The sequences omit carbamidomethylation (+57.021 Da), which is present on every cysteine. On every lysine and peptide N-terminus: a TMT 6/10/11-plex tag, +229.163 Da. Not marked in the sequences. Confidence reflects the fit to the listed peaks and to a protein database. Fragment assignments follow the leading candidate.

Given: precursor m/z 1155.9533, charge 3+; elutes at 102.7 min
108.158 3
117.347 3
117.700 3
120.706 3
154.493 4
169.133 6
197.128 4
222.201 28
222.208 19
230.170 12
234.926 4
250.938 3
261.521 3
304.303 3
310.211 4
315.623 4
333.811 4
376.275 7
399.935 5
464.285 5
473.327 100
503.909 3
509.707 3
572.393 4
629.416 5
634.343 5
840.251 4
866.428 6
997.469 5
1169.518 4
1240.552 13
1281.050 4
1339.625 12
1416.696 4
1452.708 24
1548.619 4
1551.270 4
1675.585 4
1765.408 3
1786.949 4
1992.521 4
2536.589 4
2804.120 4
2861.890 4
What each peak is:
  376.275 y1
  473.327 y2
  572.393 y3
  629.416 y4
  634.343 b4
  866.428 b6
  997.469 b7
  1169.518 b9
  1240.552 b10
  1339.625 b11
  1452.708 b12
  169.133 int PV-28
  197.128 int PV
  310.211 int VIP
  230.170 tag ion
Candidate: MSVSMTMN[Deamidated]GAVIPVLATFIVTGEEQGVPK 0.85
Modifications: deamidation on N8
Monoisotopic mass: 3464.8375 Da
Precursor error: +0.2 ppm
Bonds covered: 11 of 28
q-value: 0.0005
Species: Mus musculus

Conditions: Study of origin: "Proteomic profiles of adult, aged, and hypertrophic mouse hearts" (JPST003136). The analysed material came from Mus musculus. The study examines how protein isoform usage in the mouse heart changes with age and with isoproterenol-induced pathological hypertrophy, compared with the fetal gene program. Adult and aged mice of both sexes received saline or isoproterenol by osmotic pump for 7 or 14 days. Left ventricle proteomes were multiplexed with TMT 10-plex. Recorded for this sample: strain: C57BL/6J; material: heart left ventricle. Digestion was done with trypsin. Acquired on Q Exactive with HCD.